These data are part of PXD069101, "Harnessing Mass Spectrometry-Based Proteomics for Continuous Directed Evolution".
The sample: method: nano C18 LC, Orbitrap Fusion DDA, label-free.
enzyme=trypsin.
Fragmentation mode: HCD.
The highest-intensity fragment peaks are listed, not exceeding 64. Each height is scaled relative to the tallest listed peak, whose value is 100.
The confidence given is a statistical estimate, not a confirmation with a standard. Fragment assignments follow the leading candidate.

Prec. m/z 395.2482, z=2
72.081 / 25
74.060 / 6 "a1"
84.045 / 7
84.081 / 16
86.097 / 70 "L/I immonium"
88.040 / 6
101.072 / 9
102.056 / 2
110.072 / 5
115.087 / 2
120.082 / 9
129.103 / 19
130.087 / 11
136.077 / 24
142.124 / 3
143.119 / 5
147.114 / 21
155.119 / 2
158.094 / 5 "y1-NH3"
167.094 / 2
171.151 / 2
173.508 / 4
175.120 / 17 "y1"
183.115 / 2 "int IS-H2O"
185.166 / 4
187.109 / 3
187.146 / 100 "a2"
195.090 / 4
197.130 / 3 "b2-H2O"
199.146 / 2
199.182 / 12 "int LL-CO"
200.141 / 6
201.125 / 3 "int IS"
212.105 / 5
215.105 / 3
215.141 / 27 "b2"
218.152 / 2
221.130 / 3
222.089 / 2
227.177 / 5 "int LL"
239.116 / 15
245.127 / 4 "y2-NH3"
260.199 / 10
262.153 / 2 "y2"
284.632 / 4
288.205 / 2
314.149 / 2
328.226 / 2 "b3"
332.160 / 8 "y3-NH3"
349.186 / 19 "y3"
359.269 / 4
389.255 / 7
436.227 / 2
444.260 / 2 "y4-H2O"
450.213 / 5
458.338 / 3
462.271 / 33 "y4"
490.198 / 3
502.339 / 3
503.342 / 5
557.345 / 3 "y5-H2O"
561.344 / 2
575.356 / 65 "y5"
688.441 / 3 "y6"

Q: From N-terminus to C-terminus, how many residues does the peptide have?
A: Residues: 7.

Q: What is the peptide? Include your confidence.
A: TLLISSR (0.99)

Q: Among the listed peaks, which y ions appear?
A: y1, y2, y3, y4, y5 and y6.

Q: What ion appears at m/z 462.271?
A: The ion observed at m/z 462.271 is y4. It represents the last 4 residues (ISSR), charge 1+.

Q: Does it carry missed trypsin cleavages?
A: Zero missed sites.

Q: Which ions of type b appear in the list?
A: b2 and b3.